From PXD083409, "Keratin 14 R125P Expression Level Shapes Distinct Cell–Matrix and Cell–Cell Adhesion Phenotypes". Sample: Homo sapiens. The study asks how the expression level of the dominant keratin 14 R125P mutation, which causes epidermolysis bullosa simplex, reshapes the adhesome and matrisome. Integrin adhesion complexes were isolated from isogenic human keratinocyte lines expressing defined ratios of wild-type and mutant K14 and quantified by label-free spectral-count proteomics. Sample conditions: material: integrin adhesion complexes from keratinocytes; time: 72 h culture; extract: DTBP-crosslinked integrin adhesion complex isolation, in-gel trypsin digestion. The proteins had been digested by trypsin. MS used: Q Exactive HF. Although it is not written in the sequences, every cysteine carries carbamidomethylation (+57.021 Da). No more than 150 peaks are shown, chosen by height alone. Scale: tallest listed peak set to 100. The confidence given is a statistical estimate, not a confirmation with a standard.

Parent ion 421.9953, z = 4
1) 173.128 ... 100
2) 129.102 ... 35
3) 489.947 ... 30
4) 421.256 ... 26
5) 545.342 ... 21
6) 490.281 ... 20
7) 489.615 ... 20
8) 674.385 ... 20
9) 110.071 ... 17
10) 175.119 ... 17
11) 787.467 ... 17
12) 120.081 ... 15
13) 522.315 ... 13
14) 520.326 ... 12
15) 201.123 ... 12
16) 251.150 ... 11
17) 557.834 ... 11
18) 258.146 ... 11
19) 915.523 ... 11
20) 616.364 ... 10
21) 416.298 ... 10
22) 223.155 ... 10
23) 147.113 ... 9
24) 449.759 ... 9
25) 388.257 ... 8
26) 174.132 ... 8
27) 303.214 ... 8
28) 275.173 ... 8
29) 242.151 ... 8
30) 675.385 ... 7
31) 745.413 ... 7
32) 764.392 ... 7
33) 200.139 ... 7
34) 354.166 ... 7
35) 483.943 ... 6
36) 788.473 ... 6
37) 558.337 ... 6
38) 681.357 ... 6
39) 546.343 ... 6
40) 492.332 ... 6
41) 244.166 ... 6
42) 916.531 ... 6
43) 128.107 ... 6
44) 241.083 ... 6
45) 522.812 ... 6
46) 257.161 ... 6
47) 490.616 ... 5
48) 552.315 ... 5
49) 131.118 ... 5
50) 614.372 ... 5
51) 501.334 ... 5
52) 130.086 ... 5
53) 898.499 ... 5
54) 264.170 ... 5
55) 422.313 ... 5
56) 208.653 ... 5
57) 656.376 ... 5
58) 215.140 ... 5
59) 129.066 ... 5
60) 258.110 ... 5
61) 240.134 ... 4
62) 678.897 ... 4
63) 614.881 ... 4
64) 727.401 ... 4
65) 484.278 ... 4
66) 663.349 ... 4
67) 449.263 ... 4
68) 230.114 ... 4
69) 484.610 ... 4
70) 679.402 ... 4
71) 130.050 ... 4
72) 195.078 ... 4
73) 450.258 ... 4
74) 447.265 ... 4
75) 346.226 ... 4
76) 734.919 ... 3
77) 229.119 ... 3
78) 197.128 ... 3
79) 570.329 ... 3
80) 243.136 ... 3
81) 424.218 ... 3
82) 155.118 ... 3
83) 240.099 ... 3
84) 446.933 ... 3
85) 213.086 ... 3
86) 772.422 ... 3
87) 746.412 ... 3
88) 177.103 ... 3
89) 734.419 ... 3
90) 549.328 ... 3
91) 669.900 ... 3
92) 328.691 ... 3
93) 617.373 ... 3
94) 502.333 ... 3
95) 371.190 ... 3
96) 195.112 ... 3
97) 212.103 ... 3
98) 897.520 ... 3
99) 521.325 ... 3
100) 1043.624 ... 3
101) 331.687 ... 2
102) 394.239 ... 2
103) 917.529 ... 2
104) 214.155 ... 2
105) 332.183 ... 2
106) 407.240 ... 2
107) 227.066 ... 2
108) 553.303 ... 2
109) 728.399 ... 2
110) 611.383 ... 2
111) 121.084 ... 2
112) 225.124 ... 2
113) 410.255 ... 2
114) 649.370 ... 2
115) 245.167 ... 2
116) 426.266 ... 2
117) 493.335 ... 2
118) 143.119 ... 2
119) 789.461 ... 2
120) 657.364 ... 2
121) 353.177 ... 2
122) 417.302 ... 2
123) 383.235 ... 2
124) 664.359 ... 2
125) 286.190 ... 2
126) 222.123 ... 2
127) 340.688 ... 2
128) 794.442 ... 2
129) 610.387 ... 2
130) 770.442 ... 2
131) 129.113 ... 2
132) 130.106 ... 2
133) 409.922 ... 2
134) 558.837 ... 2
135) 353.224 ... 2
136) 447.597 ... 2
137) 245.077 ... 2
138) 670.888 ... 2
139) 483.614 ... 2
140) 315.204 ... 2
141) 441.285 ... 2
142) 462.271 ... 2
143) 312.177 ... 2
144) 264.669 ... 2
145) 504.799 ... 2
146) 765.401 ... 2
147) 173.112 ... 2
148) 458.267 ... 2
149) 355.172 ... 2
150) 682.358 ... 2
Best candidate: SLQELAKQLEEIKR
Reliability: 99%
Monoisotopic mass: 1683.9519 Da
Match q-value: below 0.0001
Protein: Laminin subunit alpha-3 (LAMA3, Q16787)
Location: 2148-2161
Residues the ladder does not order: S1-L2
Peak annotations: 175.119 = y1, 303.214 = y2, 416.298 = y3, 208.653 = y3²⁺, 545.342 = y4, 674.385 = y5, 787.467 = y6, 394.239 = y6²⁺, 915.523 = y7, 458.267 = y7²⁺, 1043.624 = y8, 522.315 = y8²⁺, 557.834 = y9²⁺, 614.372 = y10²⁺, 409.922 = y10³⁺, 678.897 = y11²⁺, 201.123 = b2, 770.442 = b7, 898.499 = b8, 449.759 = b8²⁺, 286.190 = y2-NH3, 200.139 = y3-NH3²⁺, 264.170 = y4-H2O²⁺, 656.376 = y5-H2O, 657.364 = y5-NH3, 328.691 = y5-H2O²⁺, 897.520 = y7-H2O, 449.263 = y7-H2O²⁺, 734.419 = y12-NH3²⁺, 553.303 = b5-H2O, 173.128 = a2, 214.155 = int(LQ-CO), 215.140 = int(EL-CO), 225.124 = int(EL-H2O), 230.114 = int(QE-CO), 240.099 = int(QE-H2O), 242.151 = int(LQ), 243.136 = int(EL), 257.161 = int(KQ), 258.110 = int(QE), 371.190 = int(LQE), 441.285 = int(LAKQ), 484.278 = int(LQEL), 129.113 = R immonium, 174.132 = a2 iso1, 264.669 = y4-H2O²⁺ iso1, 410.255 = y10³⁺ iso1, 417.302 = y3 iso1, 450.258 = b8²⁺ iso1, 522.812 = y8²⁺ iso1, 546.343 = y4 iso1, 558.337 = y9²⁺ iso1, 558.837 = y9²⁺ iso2, 675.385 = y5 iso1, 679.402 = y11²⁺ iso1, 734.919 = y12-NH3²⁺ iso1, 788.473 = y6 iso1, 916.531 = y7 iso1, 917.529 = y7 iso2